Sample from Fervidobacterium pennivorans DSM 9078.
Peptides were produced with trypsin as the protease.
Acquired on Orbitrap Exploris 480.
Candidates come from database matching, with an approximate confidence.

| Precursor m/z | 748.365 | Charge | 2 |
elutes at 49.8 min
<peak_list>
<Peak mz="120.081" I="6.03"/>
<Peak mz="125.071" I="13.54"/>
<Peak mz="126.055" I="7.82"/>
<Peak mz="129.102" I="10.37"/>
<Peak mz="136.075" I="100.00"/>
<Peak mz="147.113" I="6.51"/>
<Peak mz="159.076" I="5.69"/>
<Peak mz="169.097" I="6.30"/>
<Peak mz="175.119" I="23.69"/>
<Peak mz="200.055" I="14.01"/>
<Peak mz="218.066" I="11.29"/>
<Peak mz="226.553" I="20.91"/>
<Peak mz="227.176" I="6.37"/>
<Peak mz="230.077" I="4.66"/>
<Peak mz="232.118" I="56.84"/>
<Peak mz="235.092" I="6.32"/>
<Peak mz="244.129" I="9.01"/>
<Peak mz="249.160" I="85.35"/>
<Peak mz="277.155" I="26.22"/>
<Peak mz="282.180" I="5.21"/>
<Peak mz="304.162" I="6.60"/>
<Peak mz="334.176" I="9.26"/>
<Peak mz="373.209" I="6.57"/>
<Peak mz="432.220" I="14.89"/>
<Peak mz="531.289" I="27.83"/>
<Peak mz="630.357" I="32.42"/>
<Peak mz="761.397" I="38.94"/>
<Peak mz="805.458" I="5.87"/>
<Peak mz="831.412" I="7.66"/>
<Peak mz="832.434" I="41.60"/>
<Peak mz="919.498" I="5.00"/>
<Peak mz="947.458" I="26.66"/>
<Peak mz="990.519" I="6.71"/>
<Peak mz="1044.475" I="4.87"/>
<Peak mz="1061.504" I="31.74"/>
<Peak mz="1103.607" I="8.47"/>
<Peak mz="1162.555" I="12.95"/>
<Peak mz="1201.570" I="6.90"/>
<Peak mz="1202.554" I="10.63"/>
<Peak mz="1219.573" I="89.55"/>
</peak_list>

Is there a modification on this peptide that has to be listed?
No reportable modification.

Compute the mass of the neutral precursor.
The m/z less the proton mass (1.00728), all multiplied by 2, is 1494.715 Da.

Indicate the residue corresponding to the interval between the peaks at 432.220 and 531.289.
They sit 99.069 apart, and that matches valine (V) (residue mass 99.068).

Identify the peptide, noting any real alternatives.
YLGTNDAMVVQER
ID confidence: almost certain

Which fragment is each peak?
136.075 imm. Y, 159.076 internal GT, 175.119 y_1+, 230.077 internal ND, 249.160 a_2+, 277.155 b_2+, 304.162 y_2+, 334.176 b_3+, 432.220 y_3+, 531.289 y_4+, 630.357 y_5+, 761.397 y_6+, 832.434 y_7+, 947.458 y_8+, 1044.475 y_9-NH3+, 1061.504 y_9+, 1162.555 y_10+, 1201.570 y_11-H2O+, 1202.554 y_11-NH3+, 1219.573 y_11+

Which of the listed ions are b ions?
b2 and b3.